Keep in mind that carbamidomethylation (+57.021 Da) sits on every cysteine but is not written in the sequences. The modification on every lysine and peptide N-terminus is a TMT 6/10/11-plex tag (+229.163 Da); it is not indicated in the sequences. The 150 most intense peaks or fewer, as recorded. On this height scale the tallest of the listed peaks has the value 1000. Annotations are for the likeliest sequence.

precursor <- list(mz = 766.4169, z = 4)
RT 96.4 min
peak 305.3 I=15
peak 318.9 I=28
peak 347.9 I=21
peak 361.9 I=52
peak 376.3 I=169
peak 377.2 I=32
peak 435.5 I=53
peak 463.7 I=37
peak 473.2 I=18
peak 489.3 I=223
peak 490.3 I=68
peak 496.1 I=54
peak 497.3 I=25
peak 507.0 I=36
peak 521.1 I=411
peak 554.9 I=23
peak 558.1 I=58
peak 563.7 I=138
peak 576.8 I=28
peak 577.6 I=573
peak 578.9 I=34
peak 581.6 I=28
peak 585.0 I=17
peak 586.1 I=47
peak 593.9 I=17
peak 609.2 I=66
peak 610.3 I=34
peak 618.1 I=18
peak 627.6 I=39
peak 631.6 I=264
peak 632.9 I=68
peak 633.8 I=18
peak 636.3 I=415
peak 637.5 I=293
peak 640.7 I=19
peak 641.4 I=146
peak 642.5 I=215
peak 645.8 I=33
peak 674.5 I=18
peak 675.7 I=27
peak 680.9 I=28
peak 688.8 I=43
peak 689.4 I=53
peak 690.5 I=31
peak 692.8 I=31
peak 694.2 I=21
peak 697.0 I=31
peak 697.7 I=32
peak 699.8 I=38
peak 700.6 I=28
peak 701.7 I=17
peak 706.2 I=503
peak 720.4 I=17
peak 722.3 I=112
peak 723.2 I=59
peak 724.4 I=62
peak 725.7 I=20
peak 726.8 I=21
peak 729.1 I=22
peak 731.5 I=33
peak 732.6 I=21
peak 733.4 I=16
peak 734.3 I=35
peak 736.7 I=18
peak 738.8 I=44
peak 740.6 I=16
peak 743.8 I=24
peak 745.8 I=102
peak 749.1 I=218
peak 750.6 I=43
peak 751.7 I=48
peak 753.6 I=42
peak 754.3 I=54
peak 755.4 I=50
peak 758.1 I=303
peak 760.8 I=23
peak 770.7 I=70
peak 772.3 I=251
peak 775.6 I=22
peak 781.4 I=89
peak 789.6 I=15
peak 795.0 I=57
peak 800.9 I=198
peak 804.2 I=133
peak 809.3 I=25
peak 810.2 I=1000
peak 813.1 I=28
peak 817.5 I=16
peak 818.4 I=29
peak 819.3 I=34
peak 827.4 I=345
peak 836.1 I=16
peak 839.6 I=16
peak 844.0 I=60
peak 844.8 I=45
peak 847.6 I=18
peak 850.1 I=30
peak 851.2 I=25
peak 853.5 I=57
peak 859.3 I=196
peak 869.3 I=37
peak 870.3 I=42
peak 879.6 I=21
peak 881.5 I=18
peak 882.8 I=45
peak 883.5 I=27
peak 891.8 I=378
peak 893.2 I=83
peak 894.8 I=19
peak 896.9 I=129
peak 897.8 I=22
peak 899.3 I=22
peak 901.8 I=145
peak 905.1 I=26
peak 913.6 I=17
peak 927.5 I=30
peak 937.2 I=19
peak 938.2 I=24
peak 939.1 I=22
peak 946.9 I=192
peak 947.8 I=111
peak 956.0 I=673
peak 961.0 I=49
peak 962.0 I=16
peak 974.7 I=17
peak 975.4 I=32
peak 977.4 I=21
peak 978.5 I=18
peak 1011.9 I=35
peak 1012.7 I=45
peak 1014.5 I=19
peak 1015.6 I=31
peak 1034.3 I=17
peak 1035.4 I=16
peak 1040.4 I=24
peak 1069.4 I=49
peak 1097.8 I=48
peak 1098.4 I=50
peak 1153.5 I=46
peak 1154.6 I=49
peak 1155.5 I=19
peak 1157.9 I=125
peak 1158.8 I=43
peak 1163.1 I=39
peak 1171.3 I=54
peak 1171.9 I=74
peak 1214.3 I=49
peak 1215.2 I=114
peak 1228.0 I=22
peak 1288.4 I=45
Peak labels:
mz,ion
376.3,y1
377.2,y1 iso1
489.3,y2
490.3,y2 iso1
496.1,b2
521.1,b7++
577.6,b8++
609.2,b3
610.3,b3 iso1
636.3,y3
637.5,y13+++
641.4,b9++
706.2,b10++
722.3,b4
723.2,b4 iso1
772.3,b17+++
781.4,y17+++
827.4,y11++
869.3,b5
891.8,y12++
901.8,b13++
946.9,y13-NH3++ or y13-H2O++
956.0,y13++
1040.4,b7
1153.5,b8
1157.9,b17++
Candidate: EHIIFGNIQEIYDFHNNIFLK
Assignment confidence: confident
Precursor mass error: -1.5 ppm
Backbone bonds with an ion: 13 of 20
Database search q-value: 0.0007
Source protein: Kalirin (Kalrn, A2CG49)
Residues: 1299-1319
Organism: Mus musculus
Order not shown by the fragments: E1-H2, G6-N7, I11-D13, F14-N17

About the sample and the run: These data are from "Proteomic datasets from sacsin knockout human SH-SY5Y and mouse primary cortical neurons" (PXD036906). This sample is of Mus musculus origin. The digesting enzyme was trypsin. The experiment used CID for fragmentation. Fragment tolerance: 0.5 m/z.